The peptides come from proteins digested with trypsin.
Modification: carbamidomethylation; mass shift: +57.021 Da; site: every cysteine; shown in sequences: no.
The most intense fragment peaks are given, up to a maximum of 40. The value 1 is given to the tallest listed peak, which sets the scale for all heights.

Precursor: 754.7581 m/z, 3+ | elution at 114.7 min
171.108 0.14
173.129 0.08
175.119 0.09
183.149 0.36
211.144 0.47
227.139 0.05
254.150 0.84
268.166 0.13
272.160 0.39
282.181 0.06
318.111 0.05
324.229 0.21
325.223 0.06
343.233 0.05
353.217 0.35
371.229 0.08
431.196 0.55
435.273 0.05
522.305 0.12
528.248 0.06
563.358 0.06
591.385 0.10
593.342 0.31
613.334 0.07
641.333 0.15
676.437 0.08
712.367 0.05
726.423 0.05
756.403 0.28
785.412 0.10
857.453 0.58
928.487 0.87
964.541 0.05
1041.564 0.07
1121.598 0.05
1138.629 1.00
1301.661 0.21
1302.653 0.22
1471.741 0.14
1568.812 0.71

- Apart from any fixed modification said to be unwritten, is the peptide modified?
  Yes, list dioxidation on M11.

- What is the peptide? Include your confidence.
  - GITVPILPGIM[+31.9898]PIATYASFLR (0.90)

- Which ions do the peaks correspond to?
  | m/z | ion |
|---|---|
| 1138.629 | y10+ |
| 928.487 | y8+ |
| 254.150 | b3-H2O+ |
| 1568.812 | y14+ |
| 857.453 | y7+ |
| 431.196 | internal PGIM[+31.9898] |
| 211.144 | internal PI |
| 272.160 | b3+ |
| 183.149 | internal PI-CO |
| 353.217 | b4-H2O+ |
| 593.342 | y5+ |
| 756.403 | y6+ |
| 1302.653 | y11+ isotope |
| 1301.661 | y11+ |
| 324.229 | internal PIL |
| 641.333 | internal PGIM[+31.9898]PI |
| 1471.741 | y13+ |
| 268.166 | internal LPG |
| 522.305 | y4+ |
| 591.385 | internal PILPGI |
| 175.119 | y1+ |
| 676.437 | b7-H2O+ |
| 371.229 | b4+ |
| 1041.564 | y9+ |
| 563.358 | b6-H2O+ |
| 528.248 | internal PGIM[+31.9898]P |
| 282.181 | internal PIA |
| 343.233 | a4+ |
| 1121.598 | y10-NH3+ |
| 435.273 | y3+ |

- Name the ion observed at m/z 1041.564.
  m/z: 1041.564 | Ion: y9+ | Description: the last 9 residues (IATYASFLR), charge 1+

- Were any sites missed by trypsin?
  Zero missed sites.